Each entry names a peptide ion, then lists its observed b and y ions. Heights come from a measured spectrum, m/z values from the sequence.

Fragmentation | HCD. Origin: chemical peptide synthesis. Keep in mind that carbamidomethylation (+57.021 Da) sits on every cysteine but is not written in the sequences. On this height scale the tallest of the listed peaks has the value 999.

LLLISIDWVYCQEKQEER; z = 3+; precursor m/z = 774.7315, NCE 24
mz[175.119]=20 (y1)
mz[227.175]=549 (b2)
mz[304.162]=20 (y2)
mz[340.259]=330 (b3)
mz[453.344]=60 (b4)
mz[540.376]=30 (b5)
mz[635.280]=40 (y9 2+)
mz[684.814]=40 (y10 2+)
mz[777.854]=110 (y11 2+)
mz[835.367]=250 (y12 2+)
mz[891.909]=200 (y13 2+)
mz[935.425]=999 (y14 2+)
mz[946.459]=10 (y7)
mz[991.967]=589 (y15 2+)
mz[1048.510]=759 (y16 2+)
mz[1105.052]=40 (y17 2+)
mz[1106.490]=30 (y8)
mz[1269.553]=40 (y9)
mz[1368.621]=10 (y10)

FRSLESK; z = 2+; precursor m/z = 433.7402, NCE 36
mz[147.113]=609 (y1)
mz[234.145]=759 (y2)
mz[304.177]=240 (b2)
mz[360.206]=20 (y6 2+)
mz[391.209]=340 (b3)
mz[504.293]=509 (b4)
mz[563.304]=80 (y5)
mz[633.336]=999 (b5)
mz[719.405]=30 (y6)
mz[720.367]=180 (b6)

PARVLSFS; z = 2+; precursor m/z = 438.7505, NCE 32
mz[106.050]=350 (y1)
mz[169.097]=30 (b2)
mz[212.637]=40 (b4 2+)
mz[253.118]=200 (y2)
mz[269.179]=110 (b5 2+)
mz[312.695]=210 (b6 2+)
mz[325.198]=180 (b3)
mz[386.229]=20 (b7 2+)
mz[424.267]=130 (b4)
mz[537.351]=290 (b5)
mz[552.303]=10 (y5)
mz[624.383]=999 (b6)
mz[708.404]=60 (y6)
mz[771.451]=180 (b7)
mz[779.441]=160 (y7)

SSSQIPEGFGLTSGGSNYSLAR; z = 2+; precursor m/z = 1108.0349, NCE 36
mz[175.071]=749 (b2)
mz[175.119]=330 (y1)
mz[246.156]=100 (y2)
mz[359.240]=60 (y3)
mz[390.162]=549 (b4)
mz[446.272]=150 (y4)
mz[503.246]=130 (b5)
mz[609.336]=100 (y5)
mz[723.378]=80 (y6)
mz[810.410]=60 (y7)
mz[856.916]=40 (y17 2+)
mz[867.432]=120 (y8)
mz[924.453]=310 (y9)
mz[1011.485]=460 (y10)
mz[1112.533]=639 (y11)
mz[1225.617]=150 (y12)
mz[1282.639]=470 (y13)
mz[1429.707]=140 (y14)
mz[1486.729]=360 (y15)
mz[1615.771]=70 (y16)
mz[1712.824]=999 (y17)
mz[1825.908]=30 (y18)

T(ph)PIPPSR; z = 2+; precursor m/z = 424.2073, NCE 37
mz[175.119]=110 (y1)
mz[228.632]=130 (y4 2+)
mz[262.151]=10 (y2)
mz[359.204]=130 (y3)
mz[456.257]=999 (y4)
mz[569.341]=120 (y5)
mz[666.393]=140 (y6)

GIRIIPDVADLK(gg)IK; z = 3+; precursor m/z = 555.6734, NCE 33
mz[147.113]=40 (y1)
mz[171.113]=10 (b2)
mz[260.197]=70 (y2)
mz[308.213]=10 (y4 2+)
mz[325.721]=30 (b6 2+)
mz[327.214]=40 (b3)
mz[383.235]=20 (b7 2+)
mz[401.245]=10 (y6 2+)
mz[432.769]=70 (b8 2+)
mz[440.298]=70 (b4)
mz[468.287]=20 (b9 2+)
mz[502.335]=200 (y3)
mz[553.382]=370 (b5)
mz[556.819]=40 (y9 2+)
mz[615.419]=200 (y4)
mz[730.446]=450 (y5)
mz[765.462]=999 (b7)
mz[801.483]=420 (y6)
mz[864.530]=220 (b8)
mz[900.551]=60 (y7)
mz[935.567]=20 (b9)
mz[1015.578]=50 (y8)
mz[1050.594]=90 (b10)
mz[1112.631]=20 (y9)
mz[1163.678]=10 (b11)

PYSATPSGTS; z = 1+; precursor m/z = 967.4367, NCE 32
mz[261.123]=280 (b2)
mz[348.155]=220 (b3)
mz[351.151]=30 (y4)
mz[419.193]=130 (b4)
mz[448.204]=999 (y5)
mz[520.240]=250 (b5)
mz[549.251]=200 (y6)

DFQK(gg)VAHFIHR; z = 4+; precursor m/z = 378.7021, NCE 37
mz[156.593]=10 (y2 2+)
mz[175.119]=549 (y1)
mz[213.135]=10 (y3 2+)
mz[263.103]=60 (b2)
mz[286.669]=60 (y4 2+)
mz[312.178]=410 (y2)
mz[355.198]=310 (y5 2+)
mz[390.717]=160 (y6 2+)
mz[391.161]=10 (b3)
mz[425.262]=559 (y3)
mz[440.251]=110 (y7 2+)
mz[572.330]=999 (y4)
mz[709.389]=200 (y5)
mz[780.426]=220 (y6)
mz[879.495]=90 (y7)

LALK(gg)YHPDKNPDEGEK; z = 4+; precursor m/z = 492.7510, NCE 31
mz[147.113]=140 (y1)
mz[185.128]=370 (b2)
mz[333.177]=110 (y3)
mz[337.653]=220 (y6 2+)
mz[376.844]=80 (y10 3+)
mz[422.530]=20 (y11 3+)
mz[458.722]=70 (y8 2+)
mz[462.219]=200 (y4)
mz[476.885]=50 (y12 3+)
mz[516.236]=30 (y9 2+)
mz[557.597]=280 (y13 3+)
mz[564.762]=539 (y10 2+)
mz[577.246]=60 (y5)
mz[595.292]=999 (y14 3+)
mz[618.971]=669 (y15 3+)
mz[633.291]=150 (y11 2+)
mz[674.299]=440 (y6)
mz[714.823]=360 (y12 2+)
mz[788.342]=150 (y7)
mz[835.892]=619 (y13 2+)
mz[840.473]=30 (b6)
mz[892.434]=60 (y14 2+)
mz[916.437]=50 (y8)
mz[1031.464]=50 (y9)
mz[1128.517]=170 (y10)